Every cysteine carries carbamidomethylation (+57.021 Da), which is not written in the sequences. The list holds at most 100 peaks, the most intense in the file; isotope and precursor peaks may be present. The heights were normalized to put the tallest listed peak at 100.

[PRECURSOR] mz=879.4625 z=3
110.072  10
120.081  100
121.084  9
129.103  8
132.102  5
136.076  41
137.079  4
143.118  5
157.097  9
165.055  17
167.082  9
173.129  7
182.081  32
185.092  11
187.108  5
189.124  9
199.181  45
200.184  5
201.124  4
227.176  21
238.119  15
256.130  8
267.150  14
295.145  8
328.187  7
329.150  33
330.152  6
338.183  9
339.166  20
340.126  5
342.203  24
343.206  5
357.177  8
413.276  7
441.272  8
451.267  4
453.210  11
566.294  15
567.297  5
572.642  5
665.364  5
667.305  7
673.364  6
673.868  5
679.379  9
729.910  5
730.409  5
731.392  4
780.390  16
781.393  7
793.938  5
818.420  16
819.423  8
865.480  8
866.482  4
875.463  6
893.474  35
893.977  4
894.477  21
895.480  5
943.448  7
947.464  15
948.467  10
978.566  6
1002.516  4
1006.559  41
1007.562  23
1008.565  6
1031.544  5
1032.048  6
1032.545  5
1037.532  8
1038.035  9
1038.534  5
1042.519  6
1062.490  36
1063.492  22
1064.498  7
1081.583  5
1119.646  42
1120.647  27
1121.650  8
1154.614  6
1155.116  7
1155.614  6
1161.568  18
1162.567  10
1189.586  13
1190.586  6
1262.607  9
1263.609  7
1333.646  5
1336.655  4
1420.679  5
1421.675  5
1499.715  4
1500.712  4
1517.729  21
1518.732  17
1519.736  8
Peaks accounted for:
H immonium	110.072
F immonium	120.081
F immonium 13C	121.084
Y immonium	136.076
Y immonium 13C	137.079
int PS-CO	157.097
int PS-H2O	167.082
int TV-CO	173.129
y(1)	182.081
int PS	185.092
a(2)	199.181
a(2) 13C	200.184
int TV	201.124
b(2)	227.176
int PSA-H2O	238.119
int PSA	256.130
int FF-CO	267.150
int FF	295.145
int LDV	328.187
y(2)	329.150
y(2) 13C	330.152
int SHL	338.183
int DSH	340.126
b(3)	342.203
b(3) 13C	343.206
int PSAT	357.177
a(4)	413.276
b(4)	441.272
int SHLI	451.267
int LDSH	453.210
y(5)	731.392
y(6)	818.420
y(6) 13C	819.423
a(8)	865.480
a(8) 13C	866.482
b(8)-H2O	875.463
b(8)	893.474
b(8) 13C	894.477
b(8) 13C2	895.480
y(7)	947.464
y(7) 13C	948.467
a(9)	978.566
b(9)	1006.559
b(9) 13C	1007.562
b(9) 13C2	1008.565
b(19)²⁺	1031.544
b(19)²⁺ 13C	1032.048
b(19)²⁺ 13C2	1032.545
y(8)	1062.490
y(8) 13C	1063.492
y(8) 13C2	1064.498
b(10)	1119.646
b(10) 13C	1120.647
b(10) 13C2	1121.650
b(21)²⁺	1154.614
b(21)²⁺ 13C	1155.116
b(21)²⁺ 13C2	1155.614
y(9)	1161.568
y(9) 13C	1162.567
y(10)	1262.607
y(10) 13C	1263.609
y(11)	1333.646
y(12)	1420.679
y(12) 13C	1421.675
y(13)-H2O	1499.715
y(13)-H2O 13C	1500.712
y(13)	1517.729
y(13) 13C	1518.732
y(13) 13C2	1519.736
Peptide call: ILDVLDSHLIPSATVDESRVFFY
Confidence: secure, 99%
Alternative assignments: none
Modified residues: none
Calculated monoisotopic mass: 2635.3534 Da
Precursor mass error: +4.7 ppm
Share of listed intensity explained: 81%
Cleavages seen: 17 of 22
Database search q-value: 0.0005
Specificity: one end was not made by the enzyme
Order not fixed by the main ion series: L5-H8, V20-F21

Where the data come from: The material is from Macrostomum lignano. Conditions of this sample: strain: DV1; material: tail tissue; extract: deglycosylated. The protein sample was treated with Lys-N for digestion. The instrument was Q Exactive, and the fragmentation method was HCD.